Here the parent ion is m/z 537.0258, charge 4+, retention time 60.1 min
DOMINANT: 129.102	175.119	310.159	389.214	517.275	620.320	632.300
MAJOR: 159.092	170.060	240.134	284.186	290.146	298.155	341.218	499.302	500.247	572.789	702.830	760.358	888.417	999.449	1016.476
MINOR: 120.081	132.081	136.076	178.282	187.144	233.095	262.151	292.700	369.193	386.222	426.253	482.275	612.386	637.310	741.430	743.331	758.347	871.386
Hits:
- WKALIEMEKQQQDQVDR | 99%
Monoisotopic mass: 2144.0684 Da | Precursor error: +2.6 ppm | Intensity explained: 62% | Bond coverage: 14 of 16 | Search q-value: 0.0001 | Source protein: Non-POU domain-containing octamer-binding protein (Nono, Q99K48) | Protein's organism: Mus musculus | Neutral mass: 2144.074 Da | Stretches of unproven order: W1-A3
Ions assigned:
- y1, 175.12
- y5, 632.30
- y4, 517.28
- y3, 389.21
- b4, 499.30
- y2, 290.15
- y4-NH3, 500.25
- W immonium, 159.09
- b2-NH3, 298.16
- y8, 1016.48
- y7, 888.42
- y8-NH3, 999.45
- y9++, 572.79
- y11++, 702.83
- y6, 760.36
- b3-NH3, 369.19
- b4-NH3, 482.28
- b5, 612.39
- y12-H2O++, 758.35
- b6, 741.43
- y10++, 637.31
- b3, 386.22
- y6-NH3, 743.33
- y7-NH3, 871.39

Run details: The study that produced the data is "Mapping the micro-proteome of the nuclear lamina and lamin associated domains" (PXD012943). The specimen is from Mus musculus. enzyme=trypsin. The instrument was LTQ Orbitrap, and the fragmentation method was HCD.